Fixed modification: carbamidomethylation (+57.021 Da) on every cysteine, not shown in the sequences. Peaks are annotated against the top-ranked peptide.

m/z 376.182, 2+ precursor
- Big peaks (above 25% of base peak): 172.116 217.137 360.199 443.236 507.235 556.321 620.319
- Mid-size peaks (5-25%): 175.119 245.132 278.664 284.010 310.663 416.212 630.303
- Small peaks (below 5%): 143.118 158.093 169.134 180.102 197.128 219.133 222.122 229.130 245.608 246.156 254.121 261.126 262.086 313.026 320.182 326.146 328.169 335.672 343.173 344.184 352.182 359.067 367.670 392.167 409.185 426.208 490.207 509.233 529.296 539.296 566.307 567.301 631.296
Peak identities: 175.119 y1 | 246.156 y2 | 360.199 y3 | 507.235 y4 | 254.121 y4^2 | 620.319 y5 | 310.663 y5^2 | 245.132 b2 | 392.167 b3 | 158.093 y1-NH3 | 229.130 y2-NH3 | 343.173 y3-NH3 | 443.236 y4-CH4SO | 490.207 y4-NH3 | 222.122 y4-CH4SO^2 | 245.608 y4-NH3^2 | 556.321 y5-CH4SO | 278.664 y5-CH4SO^2 | 328.169 b3-CH4SO | 217.137 a2 | 344.184 p-CH4SO^2 | 367.670 p-NH3^2 | 261.126 internal LM[+15.9949] | 262.086 internal M[+15.9949]N
First choice: MLM[+15.9949]NAR
How sure: very high, 99%
Other candidates: -
Modified residues: oxidation on M3; Explained intensity: 84%; Bond coverage: 5 of 5; Order taken from the database: none

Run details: The sample is from Homo sapiens. Fragmentation type: HCD.